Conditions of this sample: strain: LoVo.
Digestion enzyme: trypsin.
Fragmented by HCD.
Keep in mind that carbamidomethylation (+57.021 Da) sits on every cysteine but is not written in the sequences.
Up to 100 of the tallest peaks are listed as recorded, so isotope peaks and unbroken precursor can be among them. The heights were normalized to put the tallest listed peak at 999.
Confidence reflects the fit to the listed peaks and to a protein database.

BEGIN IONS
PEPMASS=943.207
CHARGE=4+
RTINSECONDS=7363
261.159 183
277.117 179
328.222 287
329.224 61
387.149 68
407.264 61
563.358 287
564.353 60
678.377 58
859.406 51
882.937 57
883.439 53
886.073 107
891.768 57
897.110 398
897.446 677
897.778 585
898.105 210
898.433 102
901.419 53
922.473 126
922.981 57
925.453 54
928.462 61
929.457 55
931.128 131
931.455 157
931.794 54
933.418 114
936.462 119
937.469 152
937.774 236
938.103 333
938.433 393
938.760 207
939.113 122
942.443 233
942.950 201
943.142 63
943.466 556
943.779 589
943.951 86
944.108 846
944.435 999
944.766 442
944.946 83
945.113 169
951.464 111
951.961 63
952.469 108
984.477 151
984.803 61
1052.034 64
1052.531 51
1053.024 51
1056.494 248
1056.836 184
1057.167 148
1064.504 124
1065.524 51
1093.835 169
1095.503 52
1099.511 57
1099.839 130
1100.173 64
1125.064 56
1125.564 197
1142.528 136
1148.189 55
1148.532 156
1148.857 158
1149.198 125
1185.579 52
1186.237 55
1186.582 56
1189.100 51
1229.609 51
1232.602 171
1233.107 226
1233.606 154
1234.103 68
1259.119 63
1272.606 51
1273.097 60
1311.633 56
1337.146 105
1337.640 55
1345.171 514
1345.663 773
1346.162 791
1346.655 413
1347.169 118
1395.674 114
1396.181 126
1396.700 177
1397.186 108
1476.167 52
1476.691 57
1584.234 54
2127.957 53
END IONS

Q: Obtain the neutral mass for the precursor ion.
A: The calculation (m/z − 1.00728) × 4 returns 3768.799 Da.

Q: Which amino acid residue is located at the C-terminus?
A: K, lysine.

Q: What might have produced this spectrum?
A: TLIFESECTPQSQFSIHASSNVNKQEEN(deam)GVFIK, probability 0.99

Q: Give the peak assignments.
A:
b3 328.222
b3+i 329.224
internal QEE 387.149
y3 407.264
y5 563.358
y6 678.377
y16^2 882.937
y16^2+i 883.439
y24^3 897.110
y24^3+i 897.446
y24^3+2i 897.778
y24^3+3i 898.105
y8 936.462
y17^2 951.464
y17^2+i 951.961
y17^2+2i 952.469
y9 1064.504
y20^2 1125.064
y30^3 1148.189
y30^3+i 1148.532
y30^3+2i 1148.857
y30^3+3i 1149.198
y21^2 1189.100
y22^2 1232.602
y22^2+i 1233.107
y22^2+2i 1233.606
y22^2+3i 1234.103
y24^2 1345.171
y24^2+i 1345.663
y24^2+2i 1346.162
y24^2+3i 1346.655
y25^2 1395.674
y25^2+i 1396.181

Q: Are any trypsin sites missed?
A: 1, namely after K24.